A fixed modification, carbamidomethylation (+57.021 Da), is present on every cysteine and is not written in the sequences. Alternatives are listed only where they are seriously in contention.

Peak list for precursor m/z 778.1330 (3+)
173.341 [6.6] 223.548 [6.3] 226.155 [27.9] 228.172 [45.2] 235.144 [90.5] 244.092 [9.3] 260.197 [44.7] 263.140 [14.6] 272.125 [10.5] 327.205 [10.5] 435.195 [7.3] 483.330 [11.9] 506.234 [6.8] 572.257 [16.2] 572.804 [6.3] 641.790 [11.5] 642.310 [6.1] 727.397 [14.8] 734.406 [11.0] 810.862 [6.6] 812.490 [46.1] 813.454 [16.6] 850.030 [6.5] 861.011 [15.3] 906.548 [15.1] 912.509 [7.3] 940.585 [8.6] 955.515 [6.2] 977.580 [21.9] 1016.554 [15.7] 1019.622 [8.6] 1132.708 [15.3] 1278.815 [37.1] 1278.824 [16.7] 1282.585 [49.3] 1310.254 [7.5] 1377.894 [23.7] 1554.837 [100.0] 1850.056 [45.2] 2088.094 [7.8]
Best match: (+43.01)-VVKIEDIDVPKIKPNEVLIK (tentative)
Neutral mass: 2331.377 Da
Fragment assignments: 260.20 [y2], 812.49 [y7], 940.59 [y8], 1278.82 [y11], 1377.89 [y12], 861.01 [y15++], 1850.06 [y16], 483.33 [b4], 727.40 [b6], 955.52 [b8]

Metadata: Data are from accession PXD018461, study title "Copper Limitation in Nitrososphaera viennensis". In terms of species, the sample is from Nitrososphaera viennensis EN76. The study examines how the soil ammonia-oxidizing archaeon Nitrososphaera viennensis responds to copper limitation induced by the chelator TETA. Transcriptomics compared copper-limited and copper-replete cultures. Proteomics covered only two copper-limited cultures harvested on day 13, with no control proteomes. The sample: strain: EN76; material: cells; treatment: copper limitation (TETA chelator); time: 13 days; extract: TRIzol protein extract. Proteolysis: trypsin. Measurements were performed with Q Exactive Plus as the instrument. Multiply charged fragments may be listed at their singly charged m/z, since the data were charge-deconvoluted.